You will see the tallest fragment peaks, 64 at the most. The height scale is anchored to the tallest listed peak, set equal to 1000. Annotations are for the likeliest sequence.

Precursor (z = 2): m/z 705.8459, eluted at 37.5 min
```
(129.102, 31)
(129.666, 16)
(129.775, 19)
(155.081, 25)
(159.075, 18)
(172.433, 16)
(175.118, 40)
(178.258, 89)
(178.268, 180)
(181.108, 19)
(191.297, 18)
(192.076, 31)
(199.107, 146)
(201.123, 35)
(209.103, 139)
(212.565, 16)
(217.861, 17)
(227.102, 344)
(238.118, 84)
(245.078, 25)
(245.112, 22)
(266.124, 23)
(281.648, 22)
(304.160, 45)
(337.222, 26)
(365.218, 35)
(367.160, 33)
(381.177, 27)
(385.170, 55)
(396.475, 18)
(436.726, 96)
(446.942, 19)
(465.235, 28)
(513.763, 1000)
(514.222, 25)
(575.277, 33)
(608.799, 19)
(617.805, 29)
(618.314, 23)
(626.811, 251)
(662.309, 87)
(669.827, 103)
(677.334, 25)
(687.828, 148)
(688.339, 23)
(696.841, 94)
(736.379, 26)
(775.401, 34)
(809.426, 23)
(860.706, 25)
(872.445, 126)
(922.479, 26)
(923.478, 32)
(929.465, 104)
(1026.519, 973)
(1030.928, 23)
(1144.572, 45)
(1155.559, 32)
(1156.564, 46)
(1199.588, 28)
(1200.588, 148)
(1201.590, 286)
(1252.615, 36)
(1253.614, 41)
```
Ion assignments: 175.118 (y1); 304.160 (y2); 575.277 (y5); 662.309 (y6); 872.445 (y8); 436.726 (y8^2); 929.465 (y9); 465.235 (y9^2); 1026.519 (y10); 513.763 (y10^2); 1155.559 (y11); 1252.615 (y12); 626.811 (y12^2); 677.334 (y13^2); 159.075 (b2); 385.170 (b4); 617.805 (y12-H2O^2); 238.118 (b3-H2O); 367.160 (b4-H2O); 696.841 (prec-H2O^2); 155.081 (internal PG); 199.107 (internal TP); 201.123 (internal LS); 227.102 (internal PE); 365.218 (internal PGPL); 381.177 (internal PEPG); 1253.614 (y12 M+1)
Matches:
1. GTPEPGPLSAAEER (confidence 99%)
Modifications: none; Elemental formula: C59H95N17O23; Precursor error: -1.0 ppm; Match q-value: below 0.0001; Source protein: Aspartyl aminopeptidase (DNPEP, B0CM48); Precursor neutral mass: 1409.677 Da; Stretches of unproven order: P7-L8, A10-E12

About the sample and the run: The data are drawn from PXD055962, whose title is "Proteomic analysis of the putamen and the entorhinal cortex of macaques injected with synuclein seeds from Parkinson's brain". Sample conditions: organism: Papio (baboon). Digestion protease: trypsin. Mass spectrometer Orbitrap Fusion Lumos, fragmentation HCD.